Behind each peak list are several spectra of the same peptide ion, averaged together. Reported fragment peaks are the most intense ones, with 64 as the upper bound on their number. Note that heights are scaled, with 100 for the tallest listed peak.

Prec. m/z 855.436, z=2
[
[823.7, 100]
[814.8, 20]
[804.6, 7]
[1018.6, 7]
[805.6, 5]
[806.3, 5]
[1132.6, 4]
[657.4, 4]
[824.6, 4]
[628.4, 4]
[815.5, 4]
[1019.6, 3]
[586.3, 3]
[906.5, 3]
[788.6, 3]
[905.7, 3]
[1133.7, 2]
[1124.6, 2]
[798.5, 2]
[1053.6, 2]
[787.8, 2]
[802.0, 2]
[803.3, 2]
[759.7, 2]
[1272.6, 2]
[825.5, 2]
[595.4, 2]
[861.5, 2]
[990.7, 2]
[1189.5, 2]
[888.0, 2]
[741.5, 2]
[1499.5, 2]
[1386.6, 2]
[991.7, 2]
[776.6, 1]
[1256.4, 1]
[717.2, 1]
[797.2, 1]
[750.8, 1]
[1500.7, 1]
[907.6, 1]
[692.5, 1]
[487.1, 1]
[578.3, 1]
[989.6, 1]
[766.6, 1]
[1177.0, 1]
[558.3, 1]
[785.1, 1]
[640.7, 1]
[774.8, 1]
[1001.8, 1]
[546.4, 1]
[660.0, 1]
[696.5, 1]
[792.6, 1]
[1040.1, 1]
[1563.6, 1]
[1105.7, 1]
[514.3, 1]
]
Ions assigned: b5 = 586.3 | b6 = 657.4 | y7-NH3 = 788.6 | y14++ = 798.5 | b7 = 804.6 | b8 = 905.7 | y8 = 906.5 | y8 M+1 = 907.6 | b9 = 1018.6 | b9 M+1 = 1019.6 | y9 = 1053.6 | y10 = 1124.6 | b10 = 1132.6 | b10 M+1 = 1133.7
Likeliest peptide: NSREVAFTINGM[Oxidation]NLK
Confidence in the match: very high
Mods: oxidation on M12 | Elemental formula: C72H120N22O24S | Bond coverage: 7 of 14 | Taxon: Schizosaccharomyces pombe | Order not shown by the fragments: S2-V5, G11-K15

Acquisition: The sample material stems from Schizosaccharomyces pombe. The fragments were produced by CID. Low-resolution MS/MS; allow 0.5 m/z on fragment masses.